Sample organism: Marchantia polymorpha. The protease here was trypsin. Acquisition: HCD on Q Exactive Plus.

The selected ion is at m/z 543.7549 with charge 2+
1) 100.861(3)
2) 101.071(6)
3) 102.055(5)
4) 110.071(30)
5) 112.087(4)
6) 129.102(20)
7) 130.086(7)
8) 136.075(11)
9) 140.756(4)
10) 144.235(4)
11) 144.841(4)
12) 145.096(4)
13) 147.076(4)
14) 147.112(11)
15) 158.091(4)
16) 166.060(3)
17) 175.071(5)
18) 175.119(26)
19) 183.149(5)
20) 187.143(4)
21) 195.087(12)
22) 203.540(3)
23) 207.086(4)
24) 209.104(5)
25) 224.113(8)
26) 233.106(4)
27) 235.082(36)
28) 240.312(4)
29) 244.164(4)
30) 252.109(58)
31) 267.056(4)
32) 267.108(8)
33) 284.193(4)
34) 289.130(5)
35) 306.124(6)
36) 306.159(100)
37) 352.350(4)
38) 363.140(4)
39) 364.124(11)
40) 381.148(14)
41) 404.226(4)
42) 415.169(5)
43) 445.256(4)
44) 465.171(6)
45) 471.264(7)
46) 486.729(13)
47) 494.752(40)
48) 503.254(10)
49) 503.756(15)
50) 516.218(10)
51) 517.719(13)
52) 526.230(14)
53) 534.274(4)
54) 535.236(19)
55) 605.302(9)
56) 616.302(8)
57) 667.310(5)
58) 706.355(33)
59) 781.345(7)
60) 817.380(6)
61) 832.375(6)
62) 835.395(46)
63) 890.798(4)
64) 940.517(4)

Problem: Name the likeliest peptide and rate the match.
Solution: NHETALDMR - high, 99%

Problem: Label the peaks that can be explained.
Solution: immonium E (102.055); immonium H (110.071); immonium R-NH3 (112.087); y1-NH3 (158.091); y1 (175.119); a2 (224.113); b2-NH3 (235.082); b2 (252.109); internal HE (267.108); y2-NH3 (289.130); y2 (306.159); b3-H2O (363.140); b3-NH3 (364.124); b3 (381.148); b4-NH3 (465.171); y8^2 (486.729); y4 (534.274); precursor-NH3^2 (535.236); y5 (605.302); y6 (706.355); b7 (781.345); y7-H2O (817.380); y7 (835.395)